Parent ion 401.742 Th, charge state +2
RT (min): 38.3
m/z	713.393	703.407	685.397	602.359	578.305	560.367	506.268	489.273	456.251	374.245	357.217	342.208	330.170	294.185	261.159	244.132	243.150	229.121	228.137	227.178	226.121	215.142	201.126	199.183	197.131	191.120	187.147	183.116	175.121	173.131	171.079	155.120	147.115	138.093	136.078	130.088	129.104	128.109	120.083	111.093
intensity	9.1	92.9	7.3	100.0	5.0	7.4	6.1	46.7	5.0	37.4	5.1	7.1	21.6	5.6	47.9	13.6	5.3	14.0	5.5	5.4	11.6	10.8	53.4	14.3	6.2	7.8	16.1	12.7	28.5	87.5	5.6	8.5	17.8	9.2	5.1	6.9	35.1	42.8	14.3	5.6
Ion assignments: 129.104 [y1-H2O+]; 130.088 [y1-NH3+]; 147.115 [y1+]; 173.131 [a2+]; 183.116 [b2-H2O+]; 187.147 [int TL-CO]; 197.131 [int TL-H2O]; 201.126 [b2+]; 215.142 [int TL]; 228.137 [int LN]; 229.121 [int LD]; 243.150 [y2-H2O+]; 244.132 [y2-NH3+]; 261.159 [y2+]; 330.170 [int TLD]; 342.208 [int LDL]; 357.217 [y3-NH3+]; 374.245 [y3+]; 456.251 [int LDLN]; 489.273 [y4+]; 602.359 [y5+]; 685.397 [y6-H2O+]; 703.407 [y6+]
Proposed sequence: VTLDLNK
ID confidence: 0.99
Chemical formula: C35H63N9O12
Calculated mass: 801.4596 Da
Explained intensity: 77%
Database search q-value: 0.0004
From protein: DUF4097 family beta strand repeat-containing protein (RAK27_15330, A0AAW9K934)
Taxon: Carnobacterium maltaromaticum

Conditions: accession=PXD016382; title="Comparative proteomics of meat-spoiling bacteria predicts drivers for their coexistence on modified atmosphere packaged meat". The sample: material: bacterial cells; medium: meat simulation medium; time: exponential growth phase. Digestion protease: trypsin. The peptide ions were fragmented by HCD; the mass spectrometer was Q Exactive HF-X.